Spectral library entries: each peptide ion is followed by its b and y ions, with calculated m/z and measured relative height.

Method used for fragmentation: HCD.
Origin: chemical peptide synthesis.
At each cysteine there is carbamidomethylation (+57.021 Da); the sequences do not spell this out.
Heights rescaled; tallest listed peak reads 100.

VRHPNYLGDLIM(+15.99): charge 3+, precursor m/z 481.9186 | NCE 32
166.053 100 y1
256.177 5 b2
279.137 8 y2
302.669 10 b5^2
384.201 23 b6^2
393.236 15 b3
440.743 12 b7^2
469.254 8 b8^2
526.767 99 b9^2
583.309 9 b10^2
604.331 9 b5
767.395 9 b6
1052.527 58 b9
1165.611 16 b10

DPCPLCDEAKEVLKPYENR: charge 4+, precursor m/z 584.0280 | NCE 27
175.119 1 y1
213.087 7 b2
289.162 4 y2
339.664 18 y5^2
373.118 22 b3
403.711 2 y6^2
418.204 2 y3
425.907 2 y10^3
449.586 4 y11^3
460.253 1 y7^2
470.170 1 b4
492.600 1 y12^3
509.788 2 y8^2
574.309 6 y9^2
581.268 4 y4
583.254 1 b5
584.286 78 y14^3
584.948 3 b15^3
621.980 8 y15^3
638.356 2 y10^2
654.331 100 y16^3
658.268 2 b11^2
673.875 2 y11^2
678.321 27 y5
682.317 1 b17^3
707.675 28 y17^3
738.396 2 y12^2
740.026 1 y18^3
743.285 1 b6
764.345 1 b13^2
795.910 4 y13^2
806.416 2 y6
828.392 1 b14^2
858.312 1 b7
875.925 9 y14^2
876.918 4 b15^2
919.500 2 y7
932.467 3 y15^2
980.993 1 y16^2
987.355 1 b8
1018.568 1 y8
1058.392 1 b9
1527.682 1 b13

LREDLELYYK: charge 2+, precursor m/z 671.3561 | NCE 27
147.113 51 y1
270.192 4 b2
310.176 91 y2
378.698 3 b6^2
399.235 2 b3
435.240 10 b7^2
473.239 27 y3
514.262 22 b4
516.772 10 b8^2
586.324 21 y4
598.303 2 b9^2
614.814 2 y9^2
627.346 4 b5
715.366 4 y5
756.389 43 b6
828.450 13 y6
869.473 61 b7
943.477 2 y7
1032.536 100 b8
1072.520 6 y8
1195.599 42 b9

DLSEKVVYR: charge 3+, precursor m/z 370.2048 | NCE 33
175.119 100 y1
229.118 5 b2
332.711 7 y5^2
338.182 31 y2
437.251 65 y3
440.748 16 y7^2
536.319 75 y4
664.414 38 y5

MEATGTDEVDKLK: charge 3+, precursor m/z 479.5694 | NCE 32
147.113 65 y1
194.650 2 y3^2
260.197 40 y2
261.090 100 b2
301.697 7 y5^2
332.127 21 b3
366.219 3 y6^2
388.292 50 y3
423.732 14 y7^2
433.175 6 b4
474.256 23 y8^2
490.197 3 b5
502.767 56 y9^2
503.319 66 y4
553.290 83 y10^2
588.809 47 y11^2
591.244 2 b6
602.387 63 y5
653.330 19 y12^2
706.271 7 b7
731.430 45 y6
835.314 2 b8
846.457 67 y7
947.504 22 y8
1004.526 65 y9
1105.573 18 y10

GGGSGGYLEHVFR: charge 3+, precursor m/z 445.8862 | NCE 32
115.050 61 b2
172.072 22 b3
175.119 32 y1
259.104 10 b4
279.661 41 y4^2
316.125 1 b5
322.187 47 y2
344.182 15 y5^2
400.724 42 y6^2
421.256 52 y3
482.256 31 y7^2
510.767 47 y8^2
539.277 82 y9^2
558.315 100 y4
582.793 19 y10^2
611.304 9 y11^2
687.357 89 y5
800.441 56 y6
963.505 8 y7
1020.526 4 y8
1077.548 5 y9

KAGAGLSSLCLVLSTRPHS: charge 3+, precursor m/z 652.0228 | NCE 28
106.050 2 y1
110.071 2 Imm-H
200.139 4 b2
243.109 2 y2
328.198 3 b4
340.162 12 y3
342.675 3 y6^2
385.219 1 b5
393.229 3 b9^2
399.217 19 y7^2
448.751 12 y8^2
473.245 17 b10^2
496.263 6 y4
498.303 6 b6
505.293 6 y9^2
529.787 22 b11^2
579.321 15 b12^2
585.308 7 y10^2
597.310 21 y5
635.863 3 b13^2
672.367 9 b8
679.379 1 b14^2
684.342 80 y6
728.882 4 y13^2
785.452 20 b9
797.426 100 y7
807.953 15 b16^2
813.935 3 y15^2
849.454 2 y16^2
856.480 3 b17^2
877.965 10 y17^2
896.495 39 y8
913.483 11 y18^2
945.482 29 b10
1009.579 11 y9
1058.566 30 b11
1157.635 12 b12
1169.609 5 y10

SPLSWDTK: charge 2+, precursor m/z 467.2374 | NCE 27
147.113 9 y1
185.092 44 b2
248.160 72 y2
298.176 18 b3
363.187 8 y3
375.195 4 y6^2
385.208 8 b4
423.721 100 y7^2
549.267 20 y4
571.287 1 b5
636.299 98 y5
686.314 17 b6
749.383 84 y6
846.436 10 y7

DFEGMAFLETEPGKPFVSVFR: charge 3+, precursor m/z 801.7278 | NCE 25
263.103 48 b2
392.145 18 b3
426.242 6 y7^2
449.167 17 b4
508.288 3 y4
567.327 18 y10^2
580.207 10 b5
651.244 10 b6
682.372 12 y12^2
746.893 27 y13^2
798.313 4 b7
803.435 41 y14^2
851.477 31 y7
876.970 74 y15^2
911.397 3 b8
912.488 100 y16^2
978.008 27 y17^2
1006.519 94 y18^2
1071.040 62 y19^2
1133.647 17 y10

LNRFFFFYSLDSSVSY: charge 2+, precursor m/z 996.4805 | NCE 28
182.081 31 y1
269.113 100 y2
384.235 26 b3
531.304 15 b4
568.290 13 b8^2
611.806 21 b9^2
668.348 13 b10^2
678.372 47 b5
725.861 26 b11^2
825.441 56 b6
972.509 99 b7
1135.572 63 b8
1222.604 40 b9
1335.688 41 b10
1450.715 46 b11
1537.747 15 b12
1624.779 22 b13
1723.848 18 b14